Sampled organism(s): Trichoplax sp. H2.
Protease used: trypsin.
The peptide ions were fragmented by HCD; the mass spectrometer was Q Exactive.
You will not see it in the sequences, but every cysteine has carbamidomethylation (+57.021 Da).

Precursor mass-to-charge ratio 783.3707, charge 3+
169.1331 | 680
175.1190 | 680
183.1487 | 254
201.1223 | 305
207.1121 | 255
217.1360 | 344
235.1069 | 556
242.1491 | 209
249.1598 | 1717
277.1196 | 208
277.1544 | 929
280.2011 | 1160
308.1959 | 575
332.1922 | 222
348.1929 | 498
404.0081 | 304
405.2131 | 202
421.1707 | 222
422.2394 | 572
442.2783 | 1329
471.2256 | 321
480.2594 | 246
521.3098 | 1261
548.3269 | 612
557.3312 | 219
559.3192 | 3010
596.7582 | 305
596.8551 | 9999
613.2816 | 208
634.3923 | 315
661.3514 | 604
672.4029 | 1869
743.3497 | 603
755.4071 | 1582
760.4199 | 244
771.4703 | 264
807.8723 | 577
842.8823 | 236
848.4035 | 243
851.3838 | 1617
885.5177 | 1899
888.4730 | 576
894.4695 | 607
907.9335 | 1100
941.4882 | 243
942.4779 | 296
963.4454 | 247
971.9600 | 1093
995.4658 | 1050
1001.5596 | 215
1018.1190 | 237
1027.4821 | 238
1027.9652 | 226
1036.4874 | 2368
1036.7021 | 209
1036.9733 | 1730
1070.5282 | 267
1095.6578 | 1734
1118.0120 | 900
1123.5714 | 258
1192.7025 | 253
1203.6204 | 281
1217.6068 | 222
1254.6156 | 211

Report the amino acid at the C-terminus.
Arginine, R.

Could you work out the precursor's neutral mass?
M = (m/z − 1.00728) × 3 = 2347.090 Da.

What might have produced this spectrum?
IYEQLSEFISEEDREAFSR
Assignment confidence: 99%
Could also be: none in contention

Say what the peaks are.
[(175.1190, "y1+ +R"), (480.2594, "y4+ +AFS"), (613.2816, "y10++"), (743.3497, "y12++ +FI"), (807.8723, "y13++ +E"), (851.3838, "y14++ +S"), (907.9335, "y15++ +L"), (971.9600, "y16++ +Q"), (1036.4874, "y17++ +E"), (1118.0120, "y18++ +Y"), (277.1544, "b2+ +IY"), (1123.5714, "b9+"), (842.8823, "y14-NH3++"), (963.4454, "y16-NH3++"), (1027.4821, "y17-H2O++"), (1027.9652, "y17-NH3++"), (249.1598, "a2+"), (348.1929, "FIS internal"), (421.1707, "YEQ internal")]